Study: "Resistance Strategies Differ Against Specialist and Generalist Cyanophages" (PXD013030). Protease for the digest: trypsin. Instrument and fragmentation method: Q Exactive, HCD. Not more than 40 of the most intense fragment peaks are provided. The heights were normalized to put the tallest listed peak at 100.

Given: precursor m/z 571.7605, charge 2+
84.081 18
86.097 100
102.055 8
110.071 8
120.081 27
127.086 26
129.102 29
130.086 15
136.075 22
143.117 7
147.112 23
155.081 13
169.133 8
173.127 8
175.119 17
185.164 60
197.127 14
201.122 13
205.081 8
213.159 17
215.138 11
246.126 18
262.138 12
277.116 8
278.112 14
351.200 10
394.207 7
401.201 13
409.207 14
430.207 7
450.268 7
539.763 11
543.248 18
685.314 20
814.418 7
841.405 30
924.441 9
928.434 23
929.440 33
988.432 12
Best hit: GPM(+15.99)GVFEFDK - 99%
Elemental formula: C52H75N11O16S; Error: -4.3 ppm; Intensity explained: 40%; Bonds covered: 7 of 9; Measured neutral mass: 1141.506 Da; Specificity: one end was not made by the enzyme; Residues whose order the peaks leave open: G4-V5, F6-E7
Identified fragments: 841.405 (y7), 129.102 (y1-H2O), 120.081 (imm. F), 127.086 (a2), 147.112 (y1), 685.314 (y5), 543.248 (y9++), 84.081 (imm. K-NH3), 130.086 (y1-NH3), 409.207 (y3), 155.081 (b2), 262.138 (y2), 988.432 (y8), 539.763 (prec-CH4SO++), 924.441 (y8-CH4SO), 102.055 (imm. E), 394.207 (b5-CH4SO)